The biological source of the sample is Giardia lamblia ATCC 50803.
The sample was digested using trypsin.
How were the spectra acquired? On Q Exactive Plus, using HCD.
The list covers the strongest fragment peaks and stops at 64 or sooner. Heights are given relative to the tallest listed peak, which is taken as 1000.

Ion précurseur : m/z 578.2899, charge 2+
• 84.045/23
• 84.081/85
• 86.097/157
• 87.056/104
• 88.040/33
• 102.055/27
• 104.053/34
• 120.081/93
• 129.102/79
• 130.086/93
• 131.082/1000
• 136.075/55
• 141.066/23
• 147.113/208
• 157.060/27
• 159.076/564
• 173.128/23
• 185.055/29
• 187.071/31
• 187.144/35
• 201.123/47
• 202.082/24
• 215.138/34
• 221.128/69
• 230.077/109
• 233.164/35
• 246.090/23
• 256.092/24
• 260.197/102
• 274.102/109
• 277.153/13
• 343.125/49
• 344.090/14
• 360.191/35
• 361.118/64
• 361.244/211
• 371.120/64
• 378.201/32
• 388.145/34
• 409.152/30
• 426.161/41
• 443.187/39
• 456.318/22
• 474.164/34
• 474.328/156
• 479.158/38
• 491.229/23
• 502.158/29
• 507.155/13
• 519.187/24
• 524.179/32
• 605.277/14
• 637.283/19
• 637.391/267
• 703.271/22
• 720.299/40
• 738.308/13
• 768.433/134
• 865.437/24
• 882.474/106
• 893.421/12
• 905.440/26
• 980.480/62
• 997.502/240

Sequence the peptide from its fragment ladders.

Precursor (2+) at m/z 578.2899: neutral mass 1154.565 Da.

y series, read from the C-terminus, starting from water plus a proton (19.018):
y1 147.113: +128.095 = K
y2 260.197: +113.084 = L/I
y3 361.244: +101.047 = T
y4 474.328: +113.084 = L/I
y5 637.391: +163.063 = Y
y6 768.433: +131.042 = M
y7 882.474: +114.041 = N
y8 997.502: +115.028 = D
Step from the last y ion to MH+: 158.07 = a gap (could be A + S, or G + T, in either order)

b ladder, starting at 1.007 for a proton, read from the N-terminus:
b2 159.076: +158.069 = a gap (could be A + S, or G + T, in either order)
b3 274.102: +115.026 = D
b4 388.145: +114.043 = N
b5 519.187: +131.042 = M

That gives <gap 158.069>DNMYLTLK; these steps do not settle the rest. Any L could be I.

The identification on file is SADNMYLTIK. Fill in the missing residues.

158.069: SA, 158.069 by calculation
Its calculated mass is 1154.564 Da, and the precursor gives 1154.565.

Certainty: almost certain
Ion assignments: {"84.081": "imm. K-NH3", "86.097": "imm. L/I", "87.056": "imm. N", "88.040": "imm. D", "104.053": "imm. M", "129.102": "y1-H2O", "130.086": "y1-NH3", "131.082": "a2", "136.075": "imm. Y", "141.066": "b2-H2O", "147.113": "y1", "159.076": "b2", "187.071": "internal AD", "187.144": "internal LT-CO", "202.082": "internal DN-CO", "215.138": "internal LT", "230.077": "internal DN", "246.090": "internal NM", "256.092": "b3-H2O", "260.197": "y2", "274.102": "b3", "277.153": "internal YL", "360.191": "internal YLT-H2O", "361.118": "internal DNM", "361.244": "y3", "371.120": "b4-NH3", "378.201": "internal YLT", "388.145": "b4", "409.152": "internal NMY", "456.318": "y4-H2O", "474.328": "y4", "502.158": "b5-NH3", "519.187": "b5", "524.179": "internal DNMY", "637.391": "y5", "768.433": "y6", "882.474": "y7", "980.480": "y8-NH3", "997.502": "y8"}